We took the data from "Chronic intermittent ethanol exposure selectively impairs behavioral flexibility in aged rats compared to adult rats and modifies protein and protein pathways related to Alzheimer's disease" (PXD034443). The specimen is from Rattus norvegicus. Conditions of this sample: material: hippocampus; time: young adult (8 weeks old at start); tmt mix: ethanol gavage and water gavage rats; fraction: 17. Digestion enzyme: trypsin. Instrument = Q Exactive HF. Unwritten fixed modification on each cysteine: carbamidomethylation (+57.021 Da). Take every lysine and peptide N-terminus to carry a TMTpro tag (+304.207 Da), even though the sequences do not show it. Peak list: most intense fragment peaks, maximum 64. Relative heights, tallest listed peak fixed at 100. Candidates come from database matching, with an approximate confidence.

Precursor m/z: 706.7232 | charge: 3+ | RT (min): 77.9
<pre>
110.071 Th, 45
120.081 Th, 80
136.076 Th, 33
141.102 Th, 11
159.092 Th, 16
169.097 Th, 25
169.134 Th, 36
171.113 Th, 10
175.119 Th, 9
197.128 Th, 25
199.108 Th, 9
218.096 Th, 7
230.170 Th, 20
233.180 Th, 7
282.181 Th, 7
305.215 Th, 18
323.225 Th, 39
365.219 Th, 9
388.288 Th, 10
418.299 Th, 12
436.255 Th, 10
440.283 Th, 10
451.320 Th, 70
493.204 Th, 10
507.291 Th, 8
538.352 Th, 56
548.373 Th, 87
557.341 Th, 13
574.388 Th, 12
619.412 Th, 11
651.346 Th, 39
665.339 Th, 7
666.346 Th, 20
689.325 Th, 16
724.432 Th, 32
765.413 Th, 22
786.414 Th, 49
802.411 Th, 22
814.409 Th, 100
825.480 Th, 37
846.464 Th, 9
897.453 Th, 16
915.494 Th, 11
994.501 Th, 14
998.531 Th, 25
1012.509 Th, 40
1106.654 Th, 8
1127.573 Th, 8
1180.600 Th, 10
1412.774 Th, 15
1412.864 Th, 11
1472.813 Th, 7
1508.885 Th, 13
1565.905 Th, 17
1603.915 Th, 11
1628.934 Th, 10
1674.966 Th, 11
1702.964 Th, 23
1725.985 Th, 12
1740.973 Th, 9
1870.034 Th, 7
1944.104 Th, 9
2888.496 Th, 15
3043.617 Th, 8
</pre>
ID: MASGYPTPAITWSK - very strong
Elemental formula: C85[13C]14H154N18[15N]4O26S
Explained intensity: 40%
Bonds covered: 10 of 13
Termini: one end was not made by the enzyme
Assignments:
  136.08 Imm-Y
  159.09 Imm-W
  282.18 internal-PAI
  305.22 cleaved tag
  436.26 b1
  451.32 y1
  507.29 b2
  538.35 y2
  651.35 b4
  724.43 y3
  786.41 a5
  814.41 b5
  825.48 y4
  994.50 b7-H2O
  1012.51 b7
  1106.65 y7
  1180.60 b9